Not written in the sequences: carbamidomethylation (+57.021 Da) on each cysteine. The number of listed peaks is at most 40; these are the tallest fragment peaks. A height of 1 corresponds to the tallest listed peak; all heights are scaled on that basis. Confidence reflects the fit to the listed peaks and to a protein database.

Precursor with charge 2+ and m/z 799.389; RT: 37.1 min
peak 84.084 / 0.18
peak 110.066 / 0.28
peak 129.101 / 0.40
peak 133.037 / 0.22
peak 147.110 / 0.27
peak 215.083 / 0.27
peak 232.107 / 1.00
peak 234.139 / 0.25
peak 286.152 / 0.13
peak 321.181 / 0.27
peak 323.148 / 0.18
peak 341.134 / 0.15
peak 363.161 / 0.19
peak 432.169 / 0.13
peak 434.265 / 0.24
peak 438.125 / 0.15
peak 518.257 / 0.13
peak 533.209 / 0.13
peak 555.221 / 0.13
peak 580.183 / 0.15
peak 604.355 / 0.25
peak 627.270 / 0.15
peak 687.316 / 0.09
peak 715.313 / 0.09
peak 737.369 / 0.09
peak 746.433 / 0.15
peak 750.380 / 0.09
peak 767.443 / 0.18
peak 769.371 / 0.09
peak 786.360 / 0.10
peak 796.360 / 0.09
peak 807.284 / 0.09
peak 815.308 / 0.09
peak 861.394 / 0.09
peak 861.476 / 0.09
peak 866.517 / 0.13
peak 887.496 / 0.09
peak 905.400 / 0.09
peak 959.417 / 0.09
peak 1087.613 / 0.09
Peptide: CVGDNGEVYGIISSK [99%]
Modifications: only the fixed ones | Explained intensity: 50% | Bonds covered: 8 of 14 | Residues the ladder does not order: C1-D4, N5-E7, G10-I11
Peak identities:
peak 84.084 / 0.18 K-NH3 immonium
peak 110.066 / 0.28 n/a
peak 129.101 / 0.40 y1-H2O
peak 133.037 / 0.22 n/a
peak 147.110 / 0.27 y1
peak 215.083 / 0.27 n/a
peak 232.107 / 1.00 a2
peak 234.139 / 0.25 y2
peak 286.152 / 0.13 n/a
peak 321.181 / 0.27 y3
peak 323.148 / 0.18 n/a
peak 341.134 / 0.15 n/a
peak 363.161 / 0.19 n/a
peak 432.169 / 0.13 b4
peak 434.265 / 0.24 y4
peak 438.125 / 0.15 n/a
peak 518.257 / 0.13 y10-NH3^2+
peak 533.209 / 0.13 n/a
peak 555.221 / 0.13 n/a
peak 580.183 / 0.15 n/a
peak 604.355 / 0.25 y6
peak 627.270 / 0.15 n/a
peak 687.316 / 0.09 n/a
peak 715.313 / 0.09 n/a
peak 737.369 / 0.09 n/a
peak 746.433 / 0.15 n/a
peak 750.380 / 0.09 y7-NH3
peak 767.443 / 0.18 y7
peak 769.371 / 0.09 n/a
peak 786.360 / 0.10 n/a
peak 796.360 / 0.09 n/a
peak 807.284 / 0.09 n/a
peak 815.308 / 0.09 n/a
peak 861.394 / 0.09 n/a
peak 861.476 / 0.09 n/a
peak 866.517 / 0.13 y8
peak 887.496 / 0.09 n/a
peak 905.400 / 0.09 n/a
peak 959.417 / 0.09 n/a
peak 1087.613 / 0.09 n/a

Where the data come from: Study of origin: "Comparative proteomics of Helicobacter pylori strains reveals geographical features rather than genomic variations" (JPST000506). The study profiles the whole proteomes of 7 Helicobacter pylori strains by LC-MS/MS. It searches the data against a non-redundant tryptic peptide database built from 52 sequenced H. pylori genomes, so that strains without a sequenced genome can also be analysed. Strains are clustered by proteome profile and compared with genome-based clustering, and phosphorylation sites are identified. Recorded for this sample: organism: Helicobacter pylori. For digestion, trypsin was used.